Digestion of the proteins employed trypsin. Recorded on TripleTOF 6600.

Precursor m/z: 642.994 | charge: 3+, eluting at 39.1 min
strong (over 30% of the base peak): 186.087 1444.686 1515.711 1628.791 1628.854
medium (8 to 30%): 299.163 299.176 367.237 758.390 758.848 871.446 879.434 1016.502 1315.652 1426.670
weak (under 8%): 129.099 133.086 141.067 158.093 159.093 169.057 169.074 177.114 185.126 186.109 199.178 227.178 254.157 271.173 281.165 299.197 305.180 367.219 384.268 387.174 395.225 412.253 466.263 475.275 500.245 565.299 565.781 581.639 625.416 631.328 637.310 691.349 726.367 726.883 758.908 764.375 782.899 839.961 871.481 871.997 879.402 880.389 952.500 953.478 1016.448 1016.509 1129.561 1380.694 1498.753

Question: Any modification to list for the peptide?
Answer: Yes, report oxidation on M12.

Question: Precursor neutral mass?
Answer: The m/z less the proton mass (1.00728), all multiplied by 3, is 1925.960 Da.

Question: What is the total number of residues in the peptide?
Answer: A total of 18 residues.

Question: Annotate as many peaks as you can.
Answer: 158.093 (a2); 159.093 (W immonium); 169.057 (b2-NH3); 185.126 (internal-LA); 186.087 (b2); 271.173 (a3); 281.165 (b3-H2O); 299.176 (b3); 305.180 (y3); 395.225 (b4-NH3); 412.253 (b4); 466.263 (b5-NH3); 500.245 (internal-LAEW); 637.310 (precursor-NH3(3+)); 871.446 (y16(2+)); 879.434 (y9); 1016.502 (y10); 1129.561 (y11); 1315.652 (y12); 1380.694 (y13-CH4SO); 1426.670 (y13-H2O); 1444.686 (y13); 1515.711 (y14); 1628.791 (y15)

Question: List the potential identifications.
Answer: ANLLAEWLHDAM(+15.99)AGLGTK [confident]